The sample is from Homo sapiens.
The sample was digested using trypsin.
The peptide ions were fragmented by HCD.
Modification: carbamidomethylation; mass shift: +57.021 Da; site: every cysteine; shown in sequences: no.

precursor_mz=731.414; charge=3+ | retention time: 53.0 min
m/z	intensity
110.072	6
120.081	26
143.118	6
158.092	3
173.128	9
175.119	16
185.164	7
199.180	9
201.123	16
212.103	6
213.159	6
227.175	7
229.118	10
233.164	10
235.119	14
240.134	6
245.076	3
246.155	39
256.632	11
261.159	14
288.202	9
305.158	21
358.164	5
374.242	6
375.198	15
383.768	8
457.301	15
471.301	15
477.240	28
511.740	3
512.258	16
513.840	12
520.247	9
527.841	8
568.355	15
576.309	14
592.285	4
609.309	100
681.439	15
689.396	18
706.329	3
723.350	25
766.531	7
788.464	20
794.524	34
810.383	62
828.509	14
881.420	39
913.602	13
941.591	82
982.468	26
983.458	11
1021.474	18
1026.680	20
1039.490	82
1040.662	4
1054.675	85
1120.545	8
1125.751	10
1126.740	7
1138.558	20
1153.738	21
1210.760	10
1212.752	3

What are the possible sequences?
- GLQLRLLFLVGTASNPHEAR [99%]

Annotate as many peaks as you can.
609.309 (y5); 1054.675 (b9); 1039.490 (y10); 941.591 (b8); 810.383 (y7); 246.155 (y2); 881.420 (y8); 794.524 (b7); 120.081 (immonium F); 982.468 (y9); 723.350 (y6); 1153.738 (b10); 305.158 (y5(2+)); 1138.558 (y11); 1026.680 (a9); 1021.474 (y10-H2O); 512.258 (y4); 175.119 (y1); 568.355 (b5); 471.301 (b8(2+)); 375.198 (y3); 681.439 (b6); 261.159 (LF internal); 235.119 (PH internal); 913.602 (a8); 256.632 (y4(2+)); 233.164 (LF-CO internal); 1210.760 (b11); 1125.751 (a10); 199.180 (LL-CO internal); 520.247 (y10(2+)); 1120.545 (y11-H2O); 527.841 (b9(2+)); 227.175 (LL internal); 185.164 (LV-CO internal); 766.531 (a7); 143.118 (a2); 110.072 (immonium H); 374.242 (LLF internal); 213.159 (LV internal); 212.103 (NP internal); 592.285 (y5-NH3); 158.092 (y1-NH3); 706.329 (y6-NH3); 511.740 (y10-NH3(2+))

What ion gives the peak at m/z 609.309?
m/z 609.309 is due to y5, that is, the last 5 residues (PHEAR), charge 1+.

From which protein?
N-acetyllactosaminide beta-1,3-N-acetylglucosaminyltransferase 3 (B3GNT3, Q9Y2A9), residues 138 to 157.

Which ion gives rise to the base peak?
Peak m/z 609.309 -> y5: the last 5 residues (PHEAR), charge 1+.